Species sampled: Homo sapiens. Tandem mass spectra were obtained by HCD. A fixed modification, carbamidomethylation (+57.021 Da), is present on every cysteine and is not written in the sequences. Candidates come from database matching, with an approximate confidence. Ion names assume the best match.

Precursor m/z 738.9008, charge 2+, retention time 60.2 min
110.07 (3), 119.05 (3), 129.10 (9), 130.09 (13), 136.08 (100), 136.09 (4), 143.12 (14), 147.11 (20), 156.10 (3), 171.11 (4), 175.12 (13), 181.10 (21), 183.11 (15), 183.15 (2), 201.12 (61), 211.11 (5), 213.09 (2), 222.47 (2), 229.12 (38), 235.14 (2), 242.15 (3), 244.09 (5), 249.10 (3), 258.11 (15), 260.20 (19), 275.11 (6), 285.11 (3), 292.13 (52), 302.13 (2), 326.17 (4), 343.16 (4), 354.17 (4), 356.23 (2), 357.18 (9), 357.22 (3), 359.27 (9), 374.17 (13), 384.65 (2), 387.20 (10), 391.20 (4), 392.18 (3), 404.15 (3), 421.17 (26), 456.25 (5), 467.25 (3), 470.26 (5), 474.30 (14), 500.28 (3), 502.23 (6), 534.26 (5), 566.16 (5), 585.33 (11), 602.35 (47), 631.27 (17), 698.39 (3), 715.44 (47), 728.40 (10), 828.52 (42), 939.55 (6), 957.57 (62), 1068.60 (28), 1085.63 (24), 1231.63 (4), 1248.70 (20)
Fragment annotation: y1-H2O = 129.10 | y1-NH3 = 130.09 | immonium Y = 136.08 | y1 = 147.11 | a2 = 201.12 | b2-H2O = 211.11 | b2 = 229.12 | int. IQ = 242.15 | int. QD = 244.09 | int. QE = 258.11 | y2 = 260.20 | int. YQ = 292.13 | int. QDV = 343.16 | int. IQD = 357.18 | y3 = 359.27 | b3-H2O = 374.17 | int. VYQ = 391.20 | b3 = 392.18 | int. YQE = 421.17 | int. IQDV = 456.25 | int. LIQD = 470.26 | y4 = 474.30 | b4-H2O = 502.23 | int. YQEL = 534.26 | y5-NH3 = 585.33 | y5 = 602.35 | b5-H2O = 631.27 | y6 = 715.44 | y7 = 828.52 | y8-H2O = 939.55 | y8 = 957.57 | y9-NH3 = 1068.60 | y9 = 1085.63 | y10 = 1248.70
Call: EVYQELIQDVLK
Match confidence: 99%
Close rivals: n/a
Molecular formula: C67H109N15O22
Monoisotopic mass: 1475.7872 Da
Explained intensity: 82%
Protein: Differentially expressed in FDCP 6 homolog (DEF6, Q9H4E7)
Taxon: Homo sapiens
Neutral mass: 1475.787 Da
Residues whose order the peaks leave open: E1-V2